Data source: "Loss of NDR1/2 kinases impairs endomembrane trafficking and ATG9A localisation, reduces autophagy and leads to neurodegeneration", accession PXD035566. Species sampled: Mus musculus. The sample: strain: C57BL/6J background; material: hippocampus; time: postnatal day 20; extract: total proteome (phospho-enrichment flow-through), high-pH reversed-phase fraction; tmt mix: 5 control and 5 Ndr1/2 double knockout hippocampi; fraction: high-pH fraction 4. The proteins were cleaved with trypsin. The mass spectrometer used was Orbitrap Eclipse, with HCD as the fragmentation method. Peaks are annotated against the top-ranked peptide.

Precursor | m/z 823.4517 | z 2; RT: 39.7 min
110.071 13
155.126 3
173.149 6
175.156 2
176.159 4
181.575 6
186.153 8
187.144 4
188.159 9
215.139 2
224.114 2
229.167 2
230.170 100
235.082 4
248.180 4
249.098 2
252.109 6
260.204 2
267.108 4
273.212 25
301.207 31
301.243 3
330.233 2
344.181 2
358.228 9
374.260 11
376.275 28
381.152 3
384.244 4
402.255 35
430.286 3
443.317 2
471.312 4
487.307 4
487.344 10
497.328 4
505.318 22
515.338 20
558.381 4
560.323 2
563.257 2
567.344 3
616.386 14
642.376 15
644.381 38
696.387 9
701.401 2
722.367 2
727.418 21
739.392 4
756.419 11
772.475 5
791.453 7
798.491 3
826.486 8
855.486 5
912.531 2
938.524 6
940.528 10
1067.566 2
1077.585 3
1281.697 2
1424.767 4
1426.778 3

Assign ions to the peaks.
230.170 -> cleaved tag | 644.381 -> b4 | 402.255 -> b2 | 301.207 -> b1 | 376.275 -> y1 | 273.212 -> a1 | 505.318 -> y2 | 727.418 -> b5-CH4SO | 515.338 -> b3 | 642.376 -> y3 | 616.386 -> a4 | 110.071 -> immonium H | 756.419 -> y4 | 374.260 -> a2 | 940.528 -> b7-CH4SO | 487.344 -> a3 | 826.486 -> b6-CH4SO | 791.453 -> parent-CH4SO++ | 938.524 -> y6-CH4SO | 252.109 -> internal NH | 855.486 -> y5 | 739.392 -> y4-NH3 | 187.144 -> internal TL-CO | 267.108 -> internal HE | 384.244 -> b2-H2O | 487.307 -> y2-H2O | 497.328 -> b3-H2O | 1077.585 -> b8-CH4SO | 381.152 -> internal NHE | 224.114 -> internal NH-CO | 1281.697 -> y9-CH4SO | 215.139 -> internal TL | 1067.566 -> y7-CH4SO | 249.098 -> internal HE-H2O | 344.181 -> internal TLE

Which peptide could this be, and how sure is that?
[+229.1629]-ATLEM[+15.9949]VNHEK[+229.1629]
Conf.: 99%

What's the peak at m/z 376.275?
m/z 376.275 is due to y1, that is, the last residue (K), charge 1+.

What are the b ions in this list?
b1, b2, b3 and b4.

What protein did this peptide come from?
Neurofilament medium polypeptide (Nefm, P08553), residues 157 to 166.

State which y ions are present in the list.
y1, y2, y3, y4 and y5.